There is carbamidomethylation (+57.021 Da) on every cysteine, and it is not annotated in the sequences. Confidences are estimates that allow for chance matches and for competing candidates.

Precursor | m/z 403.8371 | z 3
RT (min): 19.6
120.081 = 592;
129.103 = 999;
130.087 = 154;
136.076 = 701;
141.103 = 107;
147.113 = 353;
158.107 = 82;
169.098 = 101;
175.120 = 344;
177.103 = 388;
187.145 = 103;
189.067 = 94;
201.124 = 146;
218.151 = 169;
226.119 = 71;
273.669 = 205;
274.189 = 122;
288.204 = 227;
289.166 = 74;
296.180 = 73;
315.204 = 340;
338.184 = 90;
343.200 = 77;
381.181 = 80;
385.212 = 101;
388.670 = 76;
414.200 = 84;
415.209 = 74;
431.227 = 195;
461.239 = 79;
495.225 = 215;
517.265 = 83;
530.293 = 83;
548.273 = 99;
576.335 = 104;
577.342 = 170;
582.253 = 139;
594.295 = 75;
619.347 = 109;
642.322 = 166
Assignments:
175.120,y1 +R
338.184,y2 +Y
582.253,y4 +DE
388.670,y6++ +GH
177.103,a2
120.081,Imm-F
136.076,Imm-Y
Candidates, best first:
1. GFNDGHDEYR (50%)
Measured neutral mass: 1208.489 Da

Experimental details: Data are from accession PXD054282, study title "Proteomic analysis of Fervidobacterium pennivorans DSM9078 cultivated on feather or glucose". This sample is of Fervidobacterium pennivorans DSM 9078 origin. Sample conditions: strain: DSM 9078; genome: CP003260. The digest was prepared with trypsin. Spectra from Orbitrap Exploris 480.